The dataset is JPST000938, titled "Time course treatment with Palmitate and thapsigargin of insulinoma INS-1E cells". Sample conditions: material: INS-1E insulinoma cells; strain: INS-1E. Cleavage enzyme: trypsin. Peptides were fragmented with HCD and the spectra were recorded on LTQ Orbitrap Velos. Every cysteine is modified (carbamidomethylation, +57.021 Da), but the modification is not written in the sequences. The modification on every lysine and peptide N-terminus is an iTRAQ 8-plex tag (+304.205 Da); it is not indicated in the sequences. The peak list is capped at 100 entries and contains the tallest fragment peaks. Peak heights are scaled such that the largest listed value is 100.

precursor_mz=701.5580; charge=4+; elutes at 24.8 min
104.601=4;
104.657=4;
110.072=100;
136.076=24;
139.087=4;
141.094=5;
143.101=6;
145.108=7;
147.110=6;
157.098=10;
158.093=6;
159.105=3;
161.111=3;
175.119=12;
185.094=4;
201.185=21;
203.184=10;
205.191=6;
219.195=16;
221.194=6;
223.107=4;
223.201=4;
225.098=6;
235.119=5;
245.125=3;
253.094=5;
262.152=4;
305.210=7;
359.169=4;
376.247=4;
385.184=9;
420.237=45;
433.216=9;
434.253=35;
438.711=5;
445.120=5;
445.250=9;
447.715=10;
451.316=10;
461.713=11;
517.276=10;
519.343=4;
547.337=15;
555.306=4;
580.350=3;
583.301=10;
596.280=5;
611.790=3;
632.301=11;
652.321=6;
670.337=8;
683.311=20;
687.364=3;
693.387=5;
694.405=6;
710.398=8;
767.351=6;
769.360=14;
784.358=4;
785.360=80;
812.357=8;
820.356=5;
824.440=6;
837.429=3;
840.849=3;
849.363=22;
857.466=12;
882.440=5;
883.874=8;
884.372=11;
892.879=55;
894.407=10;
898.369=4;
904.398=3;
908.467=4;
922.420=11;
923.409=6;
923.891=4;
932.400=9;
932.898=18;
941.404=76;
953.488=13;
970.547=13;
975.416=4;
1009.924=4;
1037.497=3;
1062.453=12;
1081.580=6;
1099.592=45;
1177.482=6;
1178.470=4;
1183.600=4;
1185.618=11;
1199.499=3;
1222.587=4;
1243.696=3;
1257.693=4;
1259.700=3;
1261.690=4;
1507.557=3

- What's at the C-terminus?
  R (arginine).

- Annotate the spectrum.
  immonium H = 110.072 | immonium Y = 136.076 | int PS-CO = 157.098 | y1-NH3 = 158.093 | y1 = 175.119 | int PS = 185.094 | int DH-CO = 225.098 | int HP = 235.119 | y2-NH3 = 245.125 | int DH = 253.094 | y2 = 262.152 | whole tag = 305.210 | y3-NH3 = 359.169 | b1 = 420.237 | y4 = 433.216 | b5++ = 461.713 | a2 = 555.306 | b2 = 583.301 | y5 = 596.280 | b3-H2O = 652.321 | b3 = 670.337 | y6 = 683.311 | b4-H2O = 767.351 | b4 = 785.360 | y7 = 812.357 | y15-NH3++ = 840.849 | y15++ = 849.363 | y16-H2O++ = 883.874 | y16-NH3++ = 884.372 | y16++ = 892.879 | b5 = 922.420 | b5 isotope = 923.409 | y17-H2O++ = 932.400 | y17-NH3++ = 932.898 | y17++ = 941.404 | y8 = 975.416 | y18++ = 1009.924 | y9 = 1062.453 | y10 = 1177.482 | y10 isotope = 1178.470

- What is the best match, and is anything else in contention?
  1. DYSDHPSGGSYRDSYESYGNSR (0.99)

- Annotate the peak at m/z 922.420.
  m/z 922.420 corresponds to b5, i.e. the first 5 residues (DYSDH), charge 1+.

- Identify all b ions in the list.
  b1, b2, b3, b4 and b5.